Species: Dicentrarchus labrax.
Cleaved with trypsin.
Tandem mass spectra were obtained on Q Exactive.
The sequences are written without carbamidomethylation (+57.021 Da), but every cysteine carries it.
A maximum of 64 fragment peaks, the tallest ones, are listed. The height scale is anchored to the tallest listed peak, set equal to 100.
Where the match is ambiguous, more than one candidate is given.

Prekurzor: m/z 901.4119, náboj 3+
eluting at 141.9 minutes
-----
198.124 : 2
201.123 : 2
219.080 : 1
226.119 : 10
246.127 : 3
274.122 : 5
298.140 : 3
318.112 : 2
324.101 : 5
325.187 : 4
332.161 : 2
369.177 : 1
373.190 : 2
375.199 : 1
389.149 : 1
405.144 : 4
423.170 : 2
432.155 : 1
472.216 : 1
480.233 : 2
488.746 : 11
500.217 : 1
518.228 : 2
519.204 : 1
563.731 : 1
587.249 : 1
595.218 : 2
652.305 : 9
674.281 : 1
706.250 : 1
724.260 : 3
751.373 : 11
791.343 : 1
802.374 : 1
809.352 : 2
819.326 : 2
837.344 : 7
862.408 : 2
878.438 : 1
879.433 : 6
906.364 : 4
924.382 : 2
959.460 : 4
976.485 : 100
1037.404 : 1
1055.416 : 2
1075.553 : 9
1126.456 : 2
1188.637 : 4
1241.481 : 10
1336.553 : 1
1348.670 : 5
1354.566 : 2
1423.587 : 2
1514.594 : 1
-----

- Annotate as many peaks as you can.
  y3 +AER = 375.199, y5 +YN = 652.305, y6 +V = 751.373, y7 +Q = 879.433, y8 +P = 976.485, y8 2+ = 488.746, y9 +V = 1075.553, y10 +L = 1188.637, y11 +C = 1348.670, b2 +YC = 324.101, b3 +V = 423.170, b5 +GD = 595.218, b6 +E = 724.260, b7 +I = 837.344, b8 +S = 924.382, b9 +M = 1055.416, b10 +A = 1126.456, b11 +D = 1241.481, b12 +I = 1354.566, b13 +C = 1514.594, y4-NH3 = 472.216, y7-NH3 = 862.408, y8-NH3 = 959.460, y8-NH3 2+ = 480.233, b6-H2O = 706.250, b7-H2O = 819.326, b8-H2O = 906.364, b9-H2O = 1037.404, b12-H2O = 1336.553, a7 = 809.352, int. PQ-CO = 198.124, int. IS = 201.123, int. SM = 219.080, int. PQ = 226.119, int. IC-CO = 246.127, int. IC = 274.122, int. MAD = 318.112, int. VPQ = 325.187, int. CLV = 373.190, int. DIC = 389.149, int. SMAD = 405.144, int. CVGD = 432.155

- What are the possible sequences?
  YCVGDEISMADICLVPQVYNAER
Conf.: 99%

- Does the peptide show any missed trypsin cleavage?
  Missed sites: 0.